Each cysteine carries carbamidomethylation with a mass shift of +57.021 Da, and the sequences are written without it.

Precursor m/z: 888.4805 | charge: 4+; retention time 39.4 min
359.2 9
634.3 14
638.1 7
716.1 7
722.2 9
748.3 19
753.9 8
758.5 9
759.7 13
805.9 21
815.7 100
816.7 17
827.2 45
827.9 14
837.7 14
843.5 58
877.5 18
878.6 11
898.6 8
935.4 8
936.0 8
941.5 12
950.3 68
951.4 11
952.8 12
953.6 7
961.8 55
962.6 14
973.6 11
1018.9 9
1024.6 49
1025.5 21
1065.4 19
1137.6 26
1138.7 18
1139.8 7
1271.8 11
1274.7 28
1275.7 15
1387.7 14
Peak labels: 634.3 -> y6 | 748.3 -> y7 | 877.5 -> y8 | 1024.6 -> y9 | 1137.6 -> y10 | 1274.7 -> y11 | 638.1 -> y11++ | 1387.7 -> y12 | 961.8 -> y17++ | 359.2 -> b3 | 898.6 -> b8 | 815.7 -> b14++ | 950.3 -> b17++ | 722.2 -> b19+++ | 805.9 -> b21+++ | 843.5 -> b22+++ | 935.4 -> b24+++ | 973.6 -> b25+++ | 827.2 -> y14++ or y22-H2O+++ | 1018.9 -> b18++ or y18++ | 878.6 -> y8 isotope | 1025.5 -> y9 isotope | 1138.7 -> y10 isotope | 1275.7 -> y11 isotope
Interpretation: RSDILLSLRPLHIDGPDHKLHLFENPAFSGR
Conf.: 0.90
PTMs: none
Theoretical neutral mass: 3549.8957 Da
Precursor error: -0.8 ppm
Share of listed intensity explained: 78%
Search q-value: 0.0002
From protein: Beta-crystallin B3 (Crybb3, P02524)
Position in protein: 97-127

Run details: The sample was prepared from Rattus norvegicus. Sample conditions: strain: Brown Norway; material: retina. For digestion, trypsin was used. Data acquired on LTQ Orbitrap Velos. MS2 resolution: low (0.5 m/z tolerance).